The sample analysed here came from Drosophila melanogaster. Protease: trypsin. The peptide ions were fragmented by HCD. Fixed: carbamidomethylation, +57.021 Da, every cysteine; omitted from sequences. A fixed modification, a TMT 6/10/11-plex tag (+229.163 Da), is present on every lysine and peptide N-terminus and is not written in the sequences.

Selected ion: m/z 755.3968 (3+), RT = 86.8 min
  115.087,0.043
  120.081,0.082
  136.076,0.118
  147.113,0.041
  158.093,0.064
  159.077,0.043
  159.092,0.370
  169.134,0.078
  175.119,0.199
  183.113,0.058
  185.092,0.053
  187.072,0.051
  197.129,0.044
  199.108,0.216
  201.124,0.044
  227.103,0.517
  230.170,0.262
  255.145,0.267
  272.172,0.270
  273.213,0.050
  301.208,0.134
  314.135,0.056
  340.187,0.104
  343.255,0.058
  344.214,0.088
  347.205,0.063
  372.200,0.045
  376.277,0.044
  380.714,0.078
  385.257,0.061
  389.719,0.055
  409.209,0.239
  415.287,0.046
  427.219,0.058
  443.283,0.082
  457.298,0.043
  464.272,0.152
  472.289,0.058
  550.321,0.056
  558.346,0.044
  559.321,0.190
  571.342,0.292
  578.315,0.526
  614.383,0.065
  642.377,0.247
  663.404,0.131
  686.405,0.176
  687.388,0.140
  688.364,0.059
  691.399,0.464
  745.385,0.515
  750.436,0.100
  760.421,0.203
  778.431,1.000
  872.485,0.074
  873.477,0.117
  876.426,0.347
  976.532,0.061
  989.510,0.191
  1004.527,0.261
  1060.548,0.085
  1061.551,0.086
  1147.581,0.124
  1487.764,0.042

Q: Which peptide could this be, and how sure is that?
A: AYNLSPELSALMGESSLPR
Reliability: 0.99

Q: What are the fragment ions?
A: y1 = 175.12, y2 = 272.17, y3 = 385.26, y4 = 472.29, y5 = 559.32, y6 = 688.36, y7 = 745.39, y8 = 876.43, y9 = 989.51, y10 = 1060.55, y11 = 1147.58, b1 = 301.21, b2 = 464.27, b3 = 578.32, b4 = 691.40, b5 = 778.43, b7 = 1004.53, y1-NH3 = 158.09, y2-NH3 = 255.15, b5-H2O = 760.42, a1 = 273.21, a3 = 550.32, a4 = 663.40, a5 = 750.44, a7 = 976.53, int SA = 159.08, int LS-H2O = 183.11, int SP = 185.09, int GE = 187.07, int PE-CO = 199.11, int LS = 201.12, int PE = 227.10, int SPE = 314.14, int PEL = 340.19, int LSPE = 427.22, Imm-Y = 136.08, tag ion = 230.17, y10 isotope = 1061.55

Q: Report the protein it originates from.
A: LD45195p (Non2, Q9VZY0), residues 171 to 189.

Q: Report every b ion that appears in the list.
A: b1, b2, b3, b4, b5 and b7.

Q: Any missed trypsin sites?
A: It has none.

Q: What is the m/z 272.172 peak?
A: m/z 272.172 corresponds to y2, i.e. the last 2 residues (PR), charge 1+.